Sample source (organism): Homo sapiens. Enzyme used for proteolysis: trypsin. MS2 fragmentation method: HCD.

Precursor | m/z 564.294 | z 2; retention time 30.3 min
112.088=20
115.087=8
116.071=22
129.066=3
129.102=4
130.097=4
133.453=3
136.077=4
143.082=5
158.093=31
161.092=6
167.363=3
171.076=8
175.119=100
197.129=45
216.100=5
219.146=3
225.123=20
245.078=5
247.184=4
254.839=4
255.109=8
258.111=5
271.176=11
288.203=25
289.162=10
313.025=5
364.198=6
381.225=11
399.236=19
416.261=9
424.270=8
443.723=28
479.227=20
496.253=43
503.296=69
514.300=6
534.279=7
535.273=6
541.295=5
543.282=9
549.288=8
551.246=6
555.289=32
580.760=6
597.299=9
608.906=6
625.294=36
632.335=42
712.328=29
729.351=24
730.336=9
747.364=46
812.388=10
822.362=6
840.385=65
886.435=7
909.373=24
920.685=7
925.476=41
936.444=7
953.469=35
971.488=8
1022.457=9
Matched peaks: y1 +R at 175.119, y2 +L at 288.203, y3 +Q at 416.261, y4 +S at 503.296, y5 +E at 632.335, y6 +D at 747.364, b2 +[Gln->pyro-Glu]-QL at 225.123, b3 +R at 381.225, b4 +D at 496.253, b5 +E at 625.294, b6 +S at 712.328, b7 +Q at 840.385, b8 +L at 953.469, y1-NH3 at 158.093, y2-NH3 at 271.176, y3-NH3 at 399.236, y6-H2O at 729.351, y6-NH3 at 730.336, y7-NH3 at 886.435, y7-NH3++ at 443.723, b3-NH3 at 364.198, b4-NH3 at 479.227, b8-NH3 at 936.444, a2 at 197.129, a5 at 597.299, a7 at 812.388, a8 at 925.476, precursor-H2O++ at 555.289, int DE at 245.078, imm. R-NH3 at 112.088
What it could be:
  [Gln->pyro-Glu]-QLRDESQLR (99%)
PTMs: cyclisation to pyroglutamate on the N-terminus; Calculated mass: 1126.5731 Da; Cleavages seen: 7 of 8; Protein: RUN and FYVE domain-containing protein 2 (RUFY2, Q8WXA3); Species: Homo sapiens; Measured neutral mass: 1126.573 Da